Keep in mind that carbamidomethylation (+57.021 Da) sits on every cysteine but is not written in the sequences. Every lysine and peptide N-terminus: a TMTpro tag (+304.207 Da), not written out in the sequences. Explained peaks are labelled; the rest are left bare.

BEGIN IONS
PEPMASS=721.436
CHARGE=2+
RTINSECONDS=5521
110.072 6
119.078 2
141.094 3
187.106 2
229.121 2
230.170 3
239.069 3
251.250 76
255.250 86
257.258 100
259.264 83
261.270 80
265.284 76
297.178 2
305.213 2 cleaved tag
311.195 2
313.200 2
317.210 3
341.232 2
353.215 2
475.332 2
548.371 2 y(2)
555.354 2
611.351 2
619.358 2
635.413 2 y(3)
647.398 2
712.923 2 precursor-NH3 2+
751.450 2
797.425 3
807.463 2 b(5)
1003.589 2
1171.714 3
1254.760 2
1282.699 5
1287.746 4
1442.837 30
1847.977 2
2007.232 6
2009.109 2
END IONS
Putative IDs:
1. GLQGFSPK - 90%
Elemental formula: C54[13C]14H110N12[15N]4O17
Cleavages seen: 2 of 7
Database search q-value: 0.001
Order taken from the database: G1-F5, P7-K8

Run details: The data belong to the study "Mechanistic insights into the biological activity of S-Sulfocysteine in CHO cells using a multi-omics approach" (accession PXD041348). This sample is of Cricetulus griseus origin. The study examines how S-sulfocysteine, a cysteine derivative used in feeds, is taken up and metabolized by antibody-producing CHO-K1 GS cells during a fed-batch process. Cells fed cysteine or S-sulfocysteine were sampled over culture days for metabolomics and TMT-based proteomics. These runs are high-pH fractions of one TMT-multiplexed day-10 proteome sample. Recorded for this sample: run type: fraction series; strain: CHO-K1 GS; material: cells; extract: tryptic peptides, high pH reversed-phase fraction; fraction: fraction 4. Enzyme: trypsin. Instrument = timsTOF Pro.